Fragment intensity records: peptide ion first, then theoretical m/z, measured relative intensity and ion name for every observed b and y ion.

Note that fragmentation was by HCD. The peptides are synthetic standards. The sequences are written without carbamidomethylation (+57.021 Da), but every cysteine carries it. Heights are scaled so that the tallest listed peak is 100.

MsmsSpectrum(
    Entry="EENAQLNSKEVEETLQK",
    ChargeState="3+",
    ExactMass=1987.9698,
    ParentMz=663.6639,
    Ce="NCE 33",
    moz=np.array([747.388,709.380,846.457,975.499,652.838,275.171,489.303,808.928,147.113,618.346,259.092,865.950,595.817,773.410,388.255,1190.626,1304.669,552.301,1103.594,373.135,1417.753,444.173,930.471]),
    height=np.array([100,89,77,77,68,55,51,51,49,47,40,40,36,36,34,32,26,21,19,13,13,6,4]),
    ion=["y6","y12(2+)","y7","y8","y11(2+)","y2","y4","y14(2+)","y1","y5","b2","y15(2+)","y10(2+)","y13(2+)","y3","y10","y11","y9(2+)","y9","b3","y12","b4","y16(2+)"]
)

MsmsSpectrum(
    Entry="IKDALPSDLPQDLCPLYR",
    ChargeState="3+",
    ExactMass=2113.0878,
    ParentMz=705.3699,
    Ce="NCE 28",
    moz=np.array([581.290,548.319,708.350,953.530,936.461,1161.572,541.334,840.446,787.388,821.434,428.250,647.338,1064.519,274.663,175.119,354.679,338.182,420.727,1293.668,242.186,637.832,451.266,357.213,411.221,525.795,703.880,843.930,1178.642,1406.753]),
    height=np.array([100,81,57,48,47,47,43,40,30,25,17,14,14,10,8,8,7,7,6,5,5,4,3,1,1,1,1,1,1]),
    ion=["y9(2+)","y4","y5","b9","y7","y9","b5","b8","y13(2+)","y6","b4","b12(2+)","y8","y4(2+)","y1","y5(2+)","y2","b8(2+)","b12","b2","y10(2+)","y3","b3","y6(2+)","b10(2+)","b13(2+)","y14(2+)","b11","b13"]
)

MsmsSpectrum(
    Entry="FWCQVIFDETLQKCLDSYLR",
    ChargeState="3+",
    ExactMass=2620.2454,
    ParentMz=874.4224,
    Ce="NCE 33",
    moz=np.array([950.977,926.440,334.155,538.298,894.435,1054.535,1000.512,175.119,1144.556,1182.594,1064.541,494.186,763.388,766.409,653.325,1295.678,698.866,820.901,288.203,1525.768,451.266,622.244,648.342,527.771]),
    height=np.array([100,95,93,87,80,64,61,60,57,45,38,36,36,33,31,25,24,20,8,8,7,7,7,6]),
    ion=["y15(2+)","y7","b2","y4","y14(2+)","y8","y16(2+)","y1","y18(2+)","y9","y17(2+)","b3","y12(2+)","y6","y5","y10","y11(2+)","y13(2+)","y2","y12","y3","b4","y10(2+)","y8(2+)"]
)

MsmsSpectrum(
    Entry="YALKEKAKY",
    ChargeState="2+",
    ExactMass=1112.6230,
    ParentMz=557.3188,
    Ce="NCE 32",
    moz=np.array([466.782,475.787,235.108,440.269,766.446,476.287,879.530,638.351,182.081,310.176,804.461,950.567,509.308,383.727,605.329,348.192,381.213,733.424,932.556,303.168]),
    height=np.array([100,65,56,42,32,26,26,23,19,17,13,10,9,8,8,7,7,6,4,2]),
    ion=["b8(2+)","y8(2+)","b2","y7(2+)","y6","b4","y7","y5","y1","y2","b7","y8","y4","y6(2+)","b5","b3","y3","b6","b8","b5(2+)"]
)

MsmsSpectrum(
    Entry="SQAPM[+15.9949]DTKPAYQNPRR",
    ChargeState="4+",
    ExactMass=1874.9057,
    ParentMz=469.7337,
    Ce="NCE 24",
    moz=np.array([554.279,530.600,216.098,501.267,287.135,410.895,498.249,615.839,673.352,746.870,334.514]),
    height=np.array([100,52,19,10,5,3,3,2,2,2,1]),
    ion=["y14(3+)","y13(3+)","b2","y8(2+)","b3","y10(3+)","y12(3+)","y10(2+)","y11(2+)","y12(2+)","y8(3+)"]
)

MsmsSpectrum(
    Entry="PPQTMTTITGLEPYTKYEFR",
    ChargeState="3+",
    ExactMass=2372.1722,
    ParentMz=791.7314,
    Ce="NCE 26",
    moz=np.array([552.280,1103.552,1028.508,1270.635,1026.503,322.187,870.439,843.436,757.355,752.378,1232.595,614.293,971.487,701.854,742.388,1006.499,1026.011,616.801,1138.567,1141.592,175.119,226.119,422.222,656.307,975.487,451.230,555.260,673.343,909.967,1402.700,323.171,961.982,1090.041,503.753]),
    height=np.array([100,85,35,27,26,24,18,16,14,13,12,10,10,9,9,9,9,8,7,7,5,5,5,5,5,4,4,4,4,4,3,3,3,2]),
    ion=["y8(2+)","y8","b10","b12","b18(2+)","y2","b8","y6","b7","y12(2+)","y9","y4","b9","y11(2+)","y5","y7","y17(2+)","y9(2+)","y19(2+)","b11","y1","y3(2+)","y6(2+)","b6","y16(2+)","y3","b5","y10(2+)","y15(2+)","y11","b3","b17(2+)","y18(2+)","y7(2+)"]
)

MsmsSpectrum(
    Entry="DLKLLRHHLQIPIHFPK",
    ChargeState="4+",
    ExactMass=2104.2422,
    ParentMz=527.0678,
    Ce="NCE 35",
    moz=np.array([627.875,418.919,244.166,738.430,563.846,684.417,369.719,507.304,528.293,391.234,147.113,626.384,583.686,789.486,264.650,572.346,470.297,229.118,456.614,641.377,732.944,545.991,410.577,376.233,438.774,621.369,615.361,851.514,858.015,876.541,357.213,488.965,546.832,583.381,653.719,683.891,818.483,1013.600,338.538,979.572]),
    height=np.array([100,65,60,53,51,43,41,38,30,27,23,21,20,19,17,17,12,11,10,9,8,7,6,5,4,4,3,3,3,3,2,2,2,2,2,2,2,2,1,1]),
    ion=["b10(2+)","b10(3+)","y2","y6","b9(2+)","b11(2+)","y6(2+)","b8(2+)","y4","y3","y1","y15(3+)","y14(3+)","b13(2+)","y4(2+)","b14(3+)","b4","b2","b11(3+)","y5","b12(2+)","y13(3+)","y10(3+)","b9(3+)","b7(2+)","b15(3+)","y10(2+)","y7","b14(2+)","b7","b3","b12(3+)","y9(2+)","b5","b16(3+)","y11(2+)","y13(2+)","b8","b8(3+)","y8"]
)

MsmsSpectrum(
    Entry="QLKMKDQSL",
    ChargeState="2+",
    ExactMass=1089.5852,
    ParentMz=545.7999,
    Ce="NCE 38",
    moz=np.array([849.450,132.102,219.134,721.355,590.314,501.285,480.253,372.707,744.407,242.150,425.229,347.193,962.534]),
    height=np.array([100,84,77,58,49,38,27,23,16,11,10,8,8]),
    ion=["y7","y1","y2","y6","y5","b4","b8(2+)","b6(2+)","b6","b2","y7(2+)","y3","y8"]
)

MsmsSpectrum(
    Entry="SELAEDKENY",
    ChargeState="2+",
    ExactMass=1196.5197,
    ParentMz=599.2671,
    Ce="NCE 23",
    moz=np.array([217.082,330.166,491.230,868.368,182.081,981.452,797.331,401.203,668.289,1016.453,296.124,508.730,530.246,902.410,553.262,555.751,645.273]),
    height=np.array([100,49,32,32,24,23,21,19,12,10,9,9,5,5,3,2,2]),
    ion=["b2","b3","y8(2+)","y7","y1","y8","y6","b4","y5","b9","y2","b9(2+)","b5","b8","y4","y9(2+)","b6"]
)

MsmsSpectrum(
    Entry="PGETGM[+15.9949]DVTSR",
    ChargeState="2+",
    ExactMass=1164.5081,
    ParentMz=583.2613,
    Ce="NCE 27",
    moz=np.array([882.399,284.124,1068.463,781.351,155.081,462.267,385.172,1011.441,363.199,577.294,704.256,724.329,175.119,441.703,262.151,534.735,803.324,442.193,589.229,904.372]),
    height=np.array([100,92,92,72,50,43,41,40,34,28,26,16,14,13,12,11,11,9,4,4]),
    ion=["y8","b3","y10","y7","b2","y4","b4","y9","y3","y5","b7","y6","y1","y8(2+)","y2","y10(2+)","b8","b5","b6","b9"]
)

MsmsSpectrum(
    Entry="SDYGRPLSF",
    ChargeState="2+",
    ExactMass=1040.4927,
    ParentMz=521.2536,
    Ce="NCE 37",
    moz=np.array([166.086,676.378,839.441,253.118,203.066,579.252,463.255,789.389,954.468,619.356,876.421,420.224,338.656,366.130,366.202,423.151]),
    height=np.array([100,98,93,47,33,18,15,12,12,7,6,2,1,1,1,1]),
    ion=["y1","y6","y7","y2","b2","b5","y4","b7","y8","y5","b8","y7(2+)","b6(2+)","b3","y3","b4"]
)

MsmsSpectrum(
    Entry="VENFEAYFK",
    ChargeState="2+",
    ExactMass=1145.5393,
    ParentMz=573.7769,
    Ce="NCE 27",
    moz=np.array([918.436,229.118,1047.478,804.393,657.324,528.282,294.181,343.161,457.245,147.113,459.721,490.230,402.700]),
    height=np.array([100,56,31,23,20,16,11,11,11,6,2,2,1]),
    ion=["y7","b2","y8","y6","y5","y4","y2","b3","y3","y1","y7(2+)","b4","y6(2+)"]
)